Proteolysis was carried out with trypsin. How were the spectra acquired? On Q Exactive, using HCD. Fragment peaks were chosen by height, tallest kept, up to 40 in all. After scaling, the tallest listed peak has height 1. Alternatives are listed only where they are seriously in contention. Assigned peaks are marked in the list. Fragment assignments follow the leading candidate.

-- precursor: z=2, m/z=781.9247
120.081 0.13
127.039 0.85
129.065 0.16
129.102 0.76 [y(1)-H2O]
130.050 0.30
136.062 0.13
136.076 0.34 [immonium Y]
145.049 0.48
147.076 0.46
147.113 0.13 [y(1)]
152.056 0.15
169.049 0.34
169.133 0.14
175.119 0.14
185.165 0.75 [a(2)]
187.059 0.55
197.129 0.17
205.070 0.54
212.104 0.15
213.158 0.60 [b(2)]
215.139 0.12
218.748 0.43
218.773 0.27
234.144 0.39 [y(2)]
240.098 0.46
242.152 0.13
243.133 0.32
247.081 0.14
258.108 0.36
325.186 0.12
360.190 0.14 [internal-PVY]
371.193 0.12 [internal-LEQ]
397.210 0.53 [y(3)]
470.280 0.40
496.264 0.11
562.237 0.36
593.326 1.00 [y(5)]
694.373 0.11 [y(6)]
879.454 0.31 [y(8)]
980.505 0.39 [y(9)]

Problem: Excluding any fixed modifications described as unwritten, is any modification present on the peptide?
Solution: No, nothing to report.

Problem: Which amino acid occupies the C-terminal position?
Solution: Lysine (K).

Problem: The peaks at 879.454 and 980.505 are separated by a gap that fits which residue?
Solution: The interval measures 101.051 and matches threonine (T), residue mass 101.048.

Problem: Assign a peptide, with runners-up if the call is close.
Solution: VLEQLTGQTPVYSK [0.99]